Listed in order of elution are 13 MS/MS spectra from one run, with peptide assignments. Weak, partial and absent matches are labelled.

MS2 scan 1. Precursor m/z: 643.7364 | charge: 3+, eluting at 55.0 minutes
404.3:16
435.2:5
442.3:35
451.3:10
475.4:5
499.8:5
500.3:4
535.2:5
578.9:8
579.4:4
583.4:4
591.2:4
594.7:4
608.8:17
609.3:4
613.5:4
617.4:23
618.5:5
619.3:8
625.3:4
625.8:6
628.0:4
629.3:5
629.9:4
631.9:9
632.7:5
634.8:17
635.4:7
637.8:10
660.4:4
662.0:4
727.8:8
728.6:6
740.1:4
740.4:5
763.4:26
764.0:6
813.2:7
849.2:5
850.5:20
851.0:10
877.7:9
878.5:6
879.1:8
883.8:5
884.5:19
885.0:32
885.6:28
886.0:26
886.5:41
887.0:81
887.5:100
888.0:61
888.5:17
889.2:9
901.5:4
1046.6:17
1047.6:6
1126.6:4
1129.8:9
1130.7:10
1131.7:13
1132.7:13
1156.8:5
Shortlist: {"[TMTpro]-VAGQISADK[TMTpro]K[TMTpro]": 0.90}
Peak identities: 404.3 b1; 442.3 y2(2+); 451.3 y1; 475.4 b2; 578.9 y5(2+); 635.4 y6(2+); 637.8 precursor-H2O(3+); 660.4 b4; 727.8 y8(2+); 740.1 b9(2+); 763.4 y9(2+); 883.8 y2; 1046.6 b8; 1047.6 b8 isotope; 1156.8 y5

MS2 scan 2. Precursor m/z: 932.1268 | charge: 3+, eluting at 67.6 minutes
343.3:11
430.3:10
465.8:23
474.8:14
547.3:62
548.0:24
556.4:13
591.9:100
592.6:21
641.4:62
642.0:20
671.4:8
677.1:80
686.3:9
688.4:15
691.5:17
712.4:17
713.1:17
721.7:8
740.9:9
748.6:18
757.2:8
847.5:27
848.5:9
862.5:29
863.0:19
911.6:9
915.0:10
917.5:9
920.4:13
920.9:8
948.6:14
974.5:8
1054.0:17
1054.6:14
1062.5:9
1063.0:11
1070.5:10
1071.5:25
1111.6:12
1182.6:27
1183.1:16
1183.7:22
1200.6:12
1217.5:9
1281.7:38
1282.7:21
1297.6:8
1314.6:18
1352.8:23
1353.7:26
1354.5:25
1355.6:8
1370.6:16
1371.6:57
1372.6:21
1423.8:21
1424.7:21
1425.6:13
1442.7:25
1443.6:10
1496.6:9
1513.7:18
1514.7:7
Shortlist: {"[TMTpro]-SIADGVTYAVAAGNEN[Ammonia-loss]TNAGNSSPAR": 0.45, "[TMTpro]-SIADGVTYAVAAGNENTN[Ammonia-loss]AGNSSPAR": 0.20}
Too few site-determining ions to place the modification firmly.
Peak identities, taking the likeliest candidate: 343.3 y3; 430.3 y4; 591.9 b9(2+); 641.4 b10(2+); 686.3 y14(2+); 688.4 y7; 691.5 b4; 740.9 b13(2+); 748.6 b5 or y16-H2O(2+); 757.2 y16(2+); 847.5 b6; 848.5 b6 isotope; 862.5 b15(2+); 915.0 y19-H2O(2+); 948.6 b7; 1054.0 b19(2+); 1071.5 y11; 1111.6 b8; 1182.6 b9; 1183.1 b22(2+); 1200.6 y12; 1281.7 b10; 1282.7 b10 isotope; 1297.6 y13-NH3; 1314.6 y13; 1352.8 b11; 1371.6 y14; 1372.6 y14 isotope; 1423.8 b12; 1442.7 y15; 1443.6 y15 isotope; 1496.6 y16-NH3; 1513.7 y16; 1514.7 y16 isotope

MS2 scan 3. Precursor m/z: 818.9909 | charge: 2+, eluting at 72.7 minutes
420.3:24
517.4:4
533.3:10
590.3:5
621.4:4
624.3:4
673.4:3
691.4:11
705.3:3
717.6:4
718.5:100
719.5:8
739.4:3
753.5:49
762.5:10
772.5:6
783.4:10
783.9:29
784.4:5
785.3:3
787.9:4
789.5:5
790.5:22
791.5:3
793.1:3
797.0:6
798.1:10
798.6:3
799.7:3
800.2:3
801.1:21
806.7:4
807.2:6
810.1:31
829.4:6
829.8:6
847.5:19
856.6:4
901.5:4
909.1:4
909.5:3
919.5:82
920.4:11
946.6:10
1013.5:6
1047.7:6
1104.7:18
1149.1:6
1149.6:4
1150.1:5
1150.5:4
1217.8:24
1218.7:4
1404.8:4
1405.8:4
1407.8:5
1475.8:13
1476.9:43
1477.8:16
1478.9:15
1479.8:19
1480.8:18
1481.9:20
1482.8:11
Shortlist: {"[TMTpro]-DLGTVEPGK[TMTpro]L": 0.99}
Peak identities: 420.3 b1; 533.3 b2; 590.3 b3; 621.4 y3; 673.4 b4-H2O; 691.4 b4; 718.5 y4; 719.5 y4 isotope; 753.5 b9(2+); 762.5 a5; 772.5 b5-H2O; 790.5 b5; 791.5 b5 isotope; 810.1 precursor-H2O(2+); 847.5 y5; 901.5 b6-H2O; 919.5 b6; 920.4 b6 isotope; 946.6 y6; 1047.7 y7; 1104.7 y8; 1217.8 y9; 1218.7 y9 isotope

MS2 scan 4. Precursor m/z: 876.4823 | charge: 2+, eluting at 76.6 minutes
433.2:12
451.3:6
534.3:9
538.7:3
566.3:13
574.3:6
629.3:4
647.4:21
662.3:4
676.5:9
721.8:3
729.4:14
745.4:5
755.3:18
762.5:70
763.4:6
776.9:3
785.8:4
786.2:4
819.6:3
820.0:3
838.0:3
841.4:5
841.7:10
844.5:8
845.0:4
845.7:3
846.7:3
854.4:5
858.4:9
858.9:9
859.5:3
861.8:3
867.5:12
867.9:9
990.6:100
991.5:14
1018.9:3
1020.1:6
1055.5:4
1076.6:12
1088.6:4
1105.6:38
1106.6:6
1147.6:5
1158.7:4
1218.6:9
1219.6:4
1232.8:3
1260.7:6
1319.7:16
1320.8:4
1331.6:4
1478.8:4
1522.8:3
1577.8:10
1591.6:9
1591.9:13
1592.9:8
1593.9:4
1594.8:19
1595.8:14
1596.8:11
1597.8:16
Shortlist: {"[TMTpro]-QTLN[Deamidated]GQEALAFVR": 0.99}
Peak identities: 433.2 b1; 534.3 b2; 629.3 b3-H2O; 647.4 b3; 676.5 y6; 745.4 b4-NH3; 762.5 b4; 763.4 b4 isotope; 819.6 b5; 867.5 precursor-H2O(2+); 990.6 y9; 991.5 y9 isotope; 1076.6 b7; 1088.6 y10-NH3; 1105.6 y10; 1106.6 y10 isotope; 1147.6 b8; 1218.6 y11; 1219.6 y11 isotope; 1232.8 a9; 1260.7 b9; 1319.7 y12; 1320.8 y12 isotope; 1331.6 b10; 1478.8 b11; 1577.8 b12

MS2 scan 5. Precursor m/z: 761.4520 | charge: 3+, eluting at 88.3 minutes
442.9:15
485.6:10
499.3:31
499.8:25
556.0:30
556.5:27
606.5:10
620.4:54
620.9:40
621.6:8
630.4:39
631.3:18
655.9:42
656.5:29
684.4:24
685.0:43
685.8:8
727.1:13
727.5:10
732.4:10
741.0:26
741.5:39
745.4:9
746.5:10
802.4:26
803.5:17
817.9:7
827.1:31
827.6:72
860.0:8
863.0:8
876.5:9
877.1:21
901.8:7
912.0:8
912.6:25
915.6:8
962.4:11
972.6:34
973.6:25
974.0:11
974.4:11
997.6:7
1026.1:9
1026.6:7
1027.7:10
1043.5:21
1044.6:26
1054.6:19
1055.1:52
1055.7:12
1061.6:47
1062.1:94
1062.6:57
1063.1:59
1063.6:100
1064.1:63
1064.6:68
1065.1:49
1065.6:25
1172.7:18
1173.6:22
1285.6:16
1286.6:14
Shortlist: {"[TMTpro]-K[TMTpro]FLLEAGIGDVAVADR": 0.50, "[TMTpro]-K[TMTpro]FLLEAGLGDVAVADR": 0.50}
Mass alone cannot separate the I and L versions.
Peak identities, taking the likeliest candidate: 442.9 b2(2+); 499.3 b3(2+); 556.0 b4(2+); 620.4 b5(2+); 630.4 y6; 631.3 y6 isotope; 655.9 b6(2+); 684.4 b7(2+); 727.5 y7-H2O; 741.0 b8(2+); 745.4 y7; 802.4 y8; 803.5 y8 isotope; 817.9 b10-H2O(2+); 827.1 b10(2+); 876.5 b11(2+); 912.0 b12(2+); 915.6 y9; 972.6 y10; 973.6 y10 isotope; 1026.6 y11-NH3; 1043.5 y11; 1055.1 b15(2+); 1172.7 y12; 1285.6 y13; 1286.6 y13 isotope

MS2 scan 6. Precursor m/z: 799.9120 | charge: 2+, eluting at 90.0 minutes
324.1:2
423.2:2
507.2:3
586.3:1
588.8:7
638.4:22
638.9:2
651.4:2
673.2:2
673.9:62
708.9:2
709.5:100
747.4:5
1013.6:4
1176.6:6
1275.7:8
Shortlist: {"[TMTpro]-FAQFSGAYVAAY": 0.90}
Peak identities: 324.1 y3; 423.2 y4; 586.3 y5; 638.4 b9(2+); 651.4 b3; 1013.6 b7; 1176.6 b8; 1275.7 b9

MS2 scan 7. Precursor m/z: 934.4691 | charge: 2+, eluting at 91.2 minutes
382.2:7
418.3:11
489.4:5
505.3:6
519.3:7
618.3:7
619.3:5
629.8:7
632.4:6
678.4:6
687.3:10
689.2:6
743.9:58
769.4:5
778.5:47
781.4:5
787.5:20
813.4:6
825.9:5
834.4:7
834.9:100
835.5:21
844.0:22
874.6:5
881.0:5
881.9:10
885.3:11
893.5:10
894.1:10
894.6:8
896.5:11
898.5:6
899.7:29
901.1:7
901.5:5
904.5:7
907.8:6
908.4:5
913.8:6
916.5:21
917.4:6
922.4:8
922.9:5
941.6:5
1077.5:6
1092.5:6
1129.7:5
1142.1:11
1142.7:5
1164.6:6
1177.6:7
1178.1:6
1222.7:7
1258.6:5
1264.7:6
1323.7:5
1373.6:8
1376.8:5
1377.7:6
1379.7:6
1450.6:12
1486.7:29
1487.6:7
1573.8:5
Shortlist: {"[TMTpro]-IAYGTMTDTDISLY": 0.90}
Peak identities: 382.2 y3; 418.3 b1; 489.4 b2; 941.6 b6; 1258.6 b9; 1373.6 b10; 1379.7 y12; 1450.6 y13; 1486.7 b11; 1487.6 b11 isotope; 1573.8 b12

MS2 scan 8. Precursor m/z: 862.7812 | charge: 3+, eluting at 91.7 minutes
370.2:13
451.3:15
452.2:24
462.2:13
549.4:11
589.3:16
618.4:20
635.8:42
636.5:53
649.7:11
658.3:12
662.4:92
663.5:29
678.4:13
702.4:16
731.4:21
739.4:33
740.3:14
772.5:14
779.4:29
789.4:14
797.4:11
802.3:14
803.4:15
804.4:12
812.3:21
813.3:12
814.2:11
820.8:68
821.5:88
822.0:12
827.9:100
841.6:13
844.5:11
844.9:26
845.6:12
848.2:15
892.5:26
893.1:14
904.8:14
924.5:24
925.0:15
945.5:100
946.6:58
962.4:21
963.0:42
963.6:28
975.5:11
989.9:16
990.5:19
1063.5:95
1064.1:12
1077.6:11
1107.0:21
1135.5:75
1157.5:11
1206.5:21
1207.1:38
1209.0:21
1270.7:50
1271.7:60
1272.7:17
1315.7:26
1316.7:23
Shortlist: {"[TMTpro]-M[Oxidation]PIPWPGSEPEQLTLDDIAR picked at isotope +1": 0.90}
Peak identities: 452.2 b1; 549.4 b2; 589.3 y5; 635.8 y11(2+); 662.4 b3; 663.5 b3 isotope; 702.4 y6; 731.4 a4; 772.5 y14(2+); 803.4 y7; 820.8 y15(2+); 945.5 b5; 946.6 b5 isotope; 963.0 y17(2+); 1270.7 y11; 1315.7 b9; 1316.7 b9 isotope

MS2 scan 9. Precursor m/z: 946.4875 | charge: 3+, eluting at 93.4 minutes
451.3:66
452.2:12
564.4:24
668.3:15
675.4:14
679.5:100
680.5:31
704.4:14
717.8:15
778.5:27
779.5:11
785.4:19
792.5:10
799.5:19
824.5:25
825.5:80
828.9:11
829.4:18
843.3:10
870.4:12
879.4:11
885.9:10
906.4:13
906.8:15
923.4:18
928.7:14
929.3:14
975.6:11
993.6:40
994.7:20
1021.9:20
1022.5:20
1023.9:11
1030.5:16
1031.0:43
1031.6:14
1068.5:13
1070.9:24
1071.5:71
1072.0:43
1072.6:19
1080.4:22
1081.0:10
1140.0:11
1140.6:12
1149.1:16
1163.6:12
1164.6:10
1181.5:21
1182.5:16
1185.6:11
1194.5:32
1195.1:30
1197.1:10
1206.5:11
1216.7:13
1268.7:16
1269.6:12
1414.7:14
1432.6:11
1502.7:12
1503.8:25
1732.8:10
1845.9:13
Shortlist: {"QTAGAISYFELSYAGDGINTVDLK[TMTpro]": 0.99}
Peak identities: 451.3 y1; 452.2 y1 isotope; 564.4 y2; 679.5 y3; 680.5 y3 isotope; 778.5 y4; 779.5 y4 isotope; 785.4 y12(2+); 792.5 b8; 828.9 y13(2+) or b16-H2O(2+); 885.9 y14(2+); 923.4 b18(2+); 975.6 y6-H2O; 993.6 y6; 994.7 y6 isotope; 1023.9 y16(2+); 1030.5 b20(2+); 1068.5 b10; 1071.5 b21-H2O(2+); 1149.1 y18(2+); 1163.6 b11-H2O or y8; 1181.5 b11; 1182.5 b11 isotope; 1194.5 b23(2+); 1268.7 b12; 1269.6 b12 isotope; 1414.7 b13-NH3; 1502.7 b14

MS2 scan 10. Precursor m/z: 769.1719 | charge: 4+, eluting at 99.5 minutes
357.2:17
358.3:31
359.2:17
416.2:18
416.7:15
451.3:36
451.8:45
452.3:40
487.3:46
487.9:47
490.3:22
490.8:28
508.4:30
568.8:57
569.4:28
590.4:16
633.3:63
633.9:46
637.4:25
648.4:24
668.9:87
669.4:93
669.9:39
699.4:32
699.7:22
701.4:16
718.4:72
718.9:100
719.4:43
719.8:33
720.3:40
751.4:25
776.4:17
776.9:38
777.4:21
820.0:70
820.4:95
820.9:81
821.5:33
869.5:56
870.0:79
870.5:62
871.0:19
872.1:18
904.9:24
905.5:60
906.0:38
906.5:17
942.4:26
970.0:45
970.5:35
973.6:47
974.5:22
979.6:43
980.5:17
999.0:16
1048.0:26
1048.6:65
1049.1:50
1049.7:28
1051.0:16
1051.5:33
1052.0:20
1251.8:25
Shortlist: none found

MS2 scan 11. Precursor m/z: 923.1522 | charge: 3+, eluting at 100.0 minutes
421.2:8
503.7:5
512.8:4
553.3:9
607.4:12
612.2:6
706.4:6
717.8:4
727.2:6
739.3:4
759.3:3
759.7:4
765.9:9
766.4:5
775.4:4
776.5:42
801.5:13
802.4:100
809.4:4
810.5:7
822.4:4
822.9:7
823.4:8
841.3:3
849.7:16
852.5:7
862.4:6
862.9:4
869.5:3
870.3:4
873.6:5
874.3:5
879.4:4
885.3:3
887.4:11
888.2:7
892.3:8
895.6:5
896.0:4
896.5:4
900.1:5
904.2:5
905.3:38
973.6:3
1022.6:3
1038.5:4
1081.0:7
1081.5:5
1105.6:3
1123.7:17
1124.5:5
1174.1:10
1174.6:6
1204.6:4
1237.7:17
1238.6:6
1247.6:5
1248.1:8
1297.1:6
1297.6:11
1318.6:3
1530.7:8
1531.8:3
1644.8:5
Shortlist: {"[TMTpro]-N[Deamidated]FATLATVNPDGGPQSSVVWFVR": 0.95}
Peak identities: 421.2 y3; 607.4 y4; 706.4 y5; 739.3 b4; 765.9 y14(2+); 822.9 y15(2+); 852.5 b5; 1022.6 b18-H2O(2+); 1105.6 b8-H2O; 1123.7 b8; 1124.5 b8 isotope; 1174.1 b20(2+); 1204.6 y10; 1237.7 b9; 1247.6 b21(2+); 1297.6 b22(2+); 1318.6 y12; 1530.7 y14; 1531.8 y14 isotope; 1644.8 y15

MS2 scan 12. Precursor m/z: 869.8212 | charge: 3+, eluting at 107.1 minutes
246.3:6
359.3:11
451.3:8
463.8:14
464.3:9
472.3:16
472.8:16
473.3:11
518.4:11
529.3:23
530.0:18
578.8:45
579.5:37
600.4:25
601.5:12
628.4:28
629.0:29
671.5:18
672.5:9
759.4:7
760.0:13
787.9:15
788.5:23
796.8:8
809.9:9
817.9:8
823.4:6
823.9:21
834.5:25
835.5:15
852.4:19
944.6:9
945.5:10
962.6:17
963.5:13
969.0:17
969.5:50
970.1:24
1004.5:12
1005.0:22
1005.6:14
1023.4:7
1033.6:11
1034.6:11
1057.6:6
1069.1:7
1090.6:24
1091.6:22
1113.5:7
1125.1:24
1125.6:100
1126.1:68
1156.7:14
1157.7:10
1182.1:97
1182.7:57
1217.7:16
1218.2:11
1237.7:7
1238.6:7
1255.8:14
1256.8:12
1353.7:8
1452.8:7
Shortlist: {"[TMTpro]-AAAPETVLVVDFGAQYAQLIAR": 0.99}
Peak identities: 246.3 y2; 359.3 y3; 472.3 y4; 518.4 b3; 529.3 b8(2+); 578.8 b9(2+); 600.4 y5; 601.5 y5 isotope; 628.4 b10(2+); 671.5 y6; 672.5 y6 isotope; 759.4 b12(2+); 787.9 b13(2+); 834.5 y7; 835.5 y7 isotope; 944.6 b7; 945.5 y8-NH3; 962.6 y8; 963.5 y8 isotope; 969.5 b16(2+); 1005.0 b17(2+); 1033.6 y9; 1057.6 b8; 1069.1 b18(2+); 1090.6 y10; 1125.6 b19(2+); 1156.7 b9; 1157.7 b9 isotope; 1182.1 b20(2+); 1237.7 y11; 1238.6 y11 isotope; 1255.8 b10; 1256.8 b10 isotope

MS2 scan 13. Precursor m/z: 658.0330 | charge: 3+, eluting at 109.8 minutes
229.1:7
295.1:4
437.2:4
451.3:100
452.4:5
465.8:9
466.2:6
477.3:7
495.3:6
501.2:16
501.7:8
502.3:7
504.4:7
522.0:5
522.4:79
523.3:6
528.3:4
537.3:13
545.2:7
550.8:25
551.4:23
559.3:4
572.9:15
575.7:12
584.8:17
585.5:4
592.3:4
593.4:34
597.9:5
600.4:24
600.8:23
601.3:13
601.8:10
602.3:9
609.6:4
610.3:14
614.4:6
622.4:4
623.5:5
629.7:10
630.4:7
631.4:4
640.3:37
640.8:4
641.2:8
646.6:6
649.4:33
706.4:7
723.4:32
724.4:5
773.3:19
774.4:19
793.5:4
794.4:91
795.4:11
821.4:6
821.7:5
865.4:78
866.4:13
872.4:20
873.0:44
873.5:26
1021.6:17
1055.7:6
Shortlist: {"[TMTpro]-EPSGVVGAVVPWNFPL": 0.75}
Peak identities: 229.1 y2; 465.8 b7(2+); 501.2 b8(2+); 550.8 b9(2+); 600.8 b10(2+); 773.3 y6; 872.4 y7; 873.0 b14(2+); 873.5 b6

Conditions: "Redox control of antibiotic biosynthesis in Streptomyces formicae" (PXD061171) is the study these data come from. The specimen is from Streptomyces formicae. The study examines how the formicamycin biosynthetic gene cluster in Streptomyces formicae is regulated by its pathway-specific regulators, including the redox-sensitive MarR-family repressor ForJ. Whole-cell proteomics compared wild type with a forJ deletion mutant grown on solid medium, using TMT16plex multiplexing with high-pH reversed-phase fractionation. Conditions of this sample: material: whole-cell biomass; medium: SFM agar; time: 5 days growth. The proteins had been digested by trypsin. The measurements used Orbitrap Eclipse as the mass spectrometer and CID for fragmentation. The fragment scans are low resolution (about ±0.5 m/z).